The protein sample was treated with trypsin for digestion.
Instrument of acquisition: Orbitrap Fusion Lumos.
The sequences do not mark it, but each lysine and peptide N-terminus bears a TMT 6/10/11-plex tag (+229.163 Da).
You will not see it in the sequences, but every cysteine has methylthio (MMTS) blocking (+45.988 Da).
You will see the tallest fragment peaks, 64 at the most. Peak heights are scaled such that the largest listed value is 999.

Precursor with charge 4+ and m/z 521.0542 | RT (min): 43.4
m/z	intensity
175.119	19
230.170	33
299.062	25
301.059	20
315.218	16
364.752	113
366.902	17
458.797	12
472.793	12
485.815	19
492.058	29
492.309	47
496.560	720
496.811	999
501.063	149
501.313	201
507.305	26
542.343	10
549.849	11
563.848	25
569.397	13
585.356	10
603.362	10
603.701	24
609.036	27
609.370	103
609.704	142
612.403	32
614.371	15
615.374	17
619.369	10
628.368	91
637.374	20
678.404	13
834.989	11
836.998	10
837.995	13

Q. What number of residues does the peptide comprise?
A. 11 residues long.

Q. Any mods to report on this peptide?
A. Yep: phosphorylation on S5.

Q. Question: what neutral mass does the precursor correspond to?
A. Subtract 1.00728 from the m/z and multiply the result by 4: 2080.188 Da.

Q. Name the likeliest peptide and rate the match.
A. EEKVS(ph)IEVPKR - confident

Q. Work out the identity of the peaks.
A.
mz,ion
175.119,y1
230.170,tag ion
315.218,y3²⁺
364.752,y4²⁺
472.793,b4²⁺
485.815,y6²⁺
496.560,parent-H3PO4⁴⁺
496.811,parent-H3PO4⁴⁺ isotope
507.305,b5-H3PO4²⁺
563.848,b6-H3PO4²⁺
612.403,y3-NH3
628.368,b7-H3PO4²⁺

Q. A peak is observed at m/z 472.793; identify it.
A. That's b4²⁺ at m/z 472.793, in other words the first 4 residues (EEKV), charge 2+.

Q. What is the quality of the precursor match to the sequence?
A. With a calculated m/z of 521.0548, the error comes to -1.2 ppm.